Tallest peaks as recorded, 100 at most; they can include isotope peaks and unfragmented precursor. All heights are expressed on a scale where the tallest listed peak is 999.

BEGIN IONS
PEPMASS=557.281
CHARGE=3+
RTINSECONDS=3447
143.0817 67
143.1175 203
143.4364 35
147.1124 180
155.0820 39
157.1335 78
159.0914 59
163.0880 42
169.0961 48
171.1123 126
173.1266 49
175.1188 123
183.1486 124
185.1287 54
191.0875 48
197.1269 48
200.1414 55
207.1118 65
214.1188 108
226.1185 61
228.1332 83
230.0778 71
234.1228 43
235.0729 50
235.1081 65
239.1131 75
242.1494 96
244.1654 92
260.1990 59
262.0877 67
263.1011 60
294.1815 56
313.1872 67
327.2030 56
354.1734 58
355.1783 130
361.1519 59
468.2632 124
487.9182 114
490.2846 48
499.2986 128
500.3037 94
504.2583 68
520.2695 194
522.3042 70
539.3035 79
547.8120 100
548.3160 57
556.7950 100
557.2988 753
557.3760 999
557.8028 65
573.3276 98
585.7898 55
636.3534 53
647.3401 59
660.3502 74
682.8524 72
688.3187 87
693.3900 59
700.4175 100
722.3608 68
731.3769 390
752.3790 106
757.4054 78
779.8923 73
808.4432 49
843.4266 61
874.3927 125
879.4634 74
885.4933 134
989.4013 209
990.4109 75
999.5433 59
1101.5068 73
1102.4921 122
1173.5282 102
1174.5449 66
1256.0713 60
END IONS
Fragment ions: 143.12 a2 | 171.11 b2 | 175.12 y1 | 214.12 internal AAA | 242.15 b3 | 313.19 b4 | 327.20 internal AAAL | 688.32 y6 | 989.40 y9 | 990.41 y9+i | 1102.49 y10 | 1173.53 y11
Peptide call: AVAAALALDGESTMGHR [high, 99%]
Modified residues: none
Intensity explained: 16%
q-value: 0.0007
Protein match: Transmembrane protein 169 (TMEM169, Q96HH4)
Protein's organism: Homo sapiens
Order not fixed by the main ion series: A1-V2, A5-L6, D9-E11, S12-H16

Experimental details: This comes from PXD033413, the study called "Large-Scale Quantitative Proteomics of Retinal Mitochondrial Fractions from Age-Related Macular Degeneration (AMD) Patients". The sample was prepared from Homo sapiens. Recorded for this sample: material: retinal pigment epithelium, organelle-enriched fraction; clinical group: no AMD (Minnesota Grading System stage 1). Digestion: trypsin. Data were collected on Orbitrap Fusion Lumos.